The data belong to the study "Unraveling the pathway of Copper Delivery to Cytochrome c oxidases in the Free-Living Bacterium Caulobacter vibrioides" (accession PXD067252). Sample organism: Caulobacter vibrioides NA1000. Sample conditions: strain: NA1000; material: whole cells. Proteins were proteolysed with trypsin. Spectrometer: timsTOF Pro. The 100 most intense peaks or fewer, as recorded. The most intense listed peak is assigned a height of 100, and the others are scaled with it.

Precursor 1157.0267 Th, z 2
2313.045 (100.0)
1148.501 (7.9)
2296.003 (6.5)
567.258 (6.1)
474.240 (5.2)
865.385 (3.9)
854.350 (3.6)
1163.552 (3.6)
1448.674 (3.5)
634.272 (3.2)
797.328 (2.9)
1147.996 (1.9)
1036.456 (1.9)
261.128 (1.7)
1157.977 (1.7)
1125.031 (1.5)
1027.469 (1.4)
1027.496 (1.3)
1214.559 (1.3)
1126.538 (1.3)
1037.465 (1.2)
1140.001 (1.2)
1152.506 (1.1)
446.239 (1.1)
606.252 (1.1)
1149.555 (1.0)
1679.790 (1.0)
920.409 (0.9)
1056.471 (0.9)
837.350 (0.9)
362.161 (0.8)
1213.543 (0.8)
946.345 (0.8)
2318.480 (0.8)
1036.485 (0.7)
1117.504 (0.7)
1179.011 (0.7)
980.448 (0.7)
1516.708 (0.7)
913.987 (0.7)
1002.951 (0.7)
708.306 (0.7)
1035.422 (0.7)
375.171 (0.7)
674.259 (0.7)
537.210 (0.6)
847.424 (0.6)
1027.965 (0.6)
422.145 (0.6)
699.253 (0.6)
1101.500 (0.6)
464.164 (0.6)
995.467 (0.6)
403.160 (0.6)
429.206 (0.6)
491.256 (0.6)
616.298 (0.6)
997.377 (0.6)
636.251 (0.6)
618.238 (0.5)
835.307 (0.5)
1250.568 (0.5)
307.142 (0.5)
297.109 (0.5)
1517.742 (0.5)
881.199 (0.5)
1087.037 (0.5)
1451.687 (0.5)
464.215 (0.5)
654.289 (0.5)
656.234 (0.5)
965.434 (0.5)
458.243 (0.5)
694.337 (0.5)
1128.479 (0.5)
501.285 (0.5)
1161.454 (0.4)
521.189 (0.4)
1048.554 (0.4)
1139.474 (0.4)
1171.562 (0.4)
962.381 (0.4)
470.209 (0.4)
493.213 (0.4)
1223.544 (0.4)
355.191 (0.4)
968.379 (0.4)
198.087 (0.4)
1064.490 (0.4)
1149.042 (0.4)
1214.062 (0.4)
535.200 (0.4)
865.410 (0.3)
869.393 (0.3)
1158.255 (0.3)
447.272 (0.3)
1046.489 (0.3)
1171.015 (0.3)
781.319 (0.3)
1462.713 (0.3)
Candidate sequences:
  LM[Oxidation]NVC[Carbamidomethyl]YGPLVNGNPNSPYC[Carbamidomethyl]K: 90%
Formula: C99H153N27O31S3
Precursor error: +0.0 ppm
Intensity explained: 73%
From protein: TonB-dependent receptor (CCNA_02910, A0A0H3CBS1)
Position in protein: 763-782
Organism: Caulobacter vibrioides
Cleavage: one end was not made by the enzyme
Ion assignments:
307.14 → y(2)
470.21 → y(3)
567.26 → y(4)
654.29 → y(5)
865.39 → y(7)
1036.46 → y(9)
1516.71 → y(14)
1679.79 → y(15)
920.41 → y(16)++
261.13 → b(2)
375.17 → b(3)
474.24 → b(4)
634.27 → b(5)
797.33 → b(6)
854.35 → b(7)
1064.49 → b(9)
1163.55 → b(10)
1448.67 → b(13)
1046.49 → b(9)-H2O
1125.03 → parent-CH4SO++
1148.50 → parent-NH3++
2313.05 → parent
521.19 → M[Oxidation]NVC[Carbamidomethyl] internal
1037.47 → y(9) M+1